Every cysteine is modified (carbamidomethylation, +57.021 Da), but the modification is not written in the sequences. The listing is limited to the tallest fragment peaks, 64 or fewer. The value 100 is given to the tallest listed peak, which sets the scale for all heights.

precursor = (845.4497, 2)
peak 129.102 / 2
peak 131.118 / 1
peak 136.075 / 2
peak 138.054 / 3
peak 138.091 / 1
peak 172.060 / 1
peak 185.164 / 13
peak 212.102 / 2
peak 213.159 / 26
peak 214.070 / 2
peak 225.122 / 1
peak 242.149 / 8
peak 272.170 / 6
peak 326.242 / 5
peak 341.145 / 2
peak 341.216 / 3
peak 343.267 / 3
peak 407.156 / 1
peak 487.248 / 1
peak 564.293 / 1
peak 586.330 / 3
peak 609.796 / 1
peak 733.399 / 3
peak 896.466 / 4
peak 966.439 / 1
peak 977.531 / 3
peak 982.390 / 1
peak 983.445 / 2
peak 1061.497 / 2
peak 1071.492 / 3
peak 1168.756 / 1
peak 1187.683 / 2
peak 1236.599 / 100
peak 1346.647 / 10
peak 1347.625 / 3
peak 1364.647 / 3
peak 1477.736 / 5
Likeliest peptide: IVLQPNEYFSQVPR, near certain
Modified residues: none; Molecular formula: C78H120N20O22; Calculated monoisotopic mass: 1688.8886 Da; Mass error: -2.2 ppm; Matched intensity: 86%; Precursor neutral mass: 1688.885 Da; Order not fixed by the main ion series: I1-V2, P5-E7, S10-V12, P13-R14
Fragment assignments:
peak 129.102 / 2 none
peak 131.118 / 1 none
peak 136.075 / 2 imm(Y)
peak 138.054 / 3 none
peak 138.091 / 1 none
peak 172.060 / 1 none
peak 185.164 / 13 a2
peak 212.102 / 2 internal-PN
peak 213.159 / 26 b2
peak 214.070 / 2 none
peak 225.122 / 1 none
peak 242.149 / 8 internal-LQ
peak 272.170 / 6 y2
peak 326.242 / 5 b3
peak 341.145 / 2 internal-PNE
peak 341.216 / 3 internal-VLQ
peak 343.267 / 3 none
peak 407.156 / 1 internal-NEY
peak 487.248 / 1 none
peak 564.293 / 1 none
peak 586.330 / 3 y5
peak 609.796 / 1 y10-H2O²⁺
peak 733.399 / 3 y6
peak 896.466 / 4 y7
peak 966.439 / 1 none
peak 977.531 / 3 none
peak 982.390 / 1 none
peak 983.445 / 2 none
peak 1061.497 / 2 none
peak 1071.492 / 3 none
peak 1168.756 / 1 none
peak 1187.683 / 2 none
peak 1236.599 / 100 y10
peak 1346.647 / 10 y11-H2O
peak 1347.625 / 3 y11-NH3
peak 1364.647 / 3 y11
peak 1477.736 / 5 y12

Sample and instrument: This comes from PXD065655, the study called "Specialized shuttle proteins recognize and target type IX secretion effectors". Taxonomy: Flavobacterium johnsoniae. Experimental condition: strain: CJ1827 (streptomycin-resistant derivative of ATCC 17061); material: cell lysate; medium: Casitone Yeast Extract (CYE); extract: anti-GFP co-immunoprecipitation after DSSO cross-linking. The enzyme used for digestion was trypsin. The mass spectrometer used for acquisition was Q Exactive Plus. Fragment m/z values are singly charged equivalents where a charge could be assigned, and as recorded otherwise.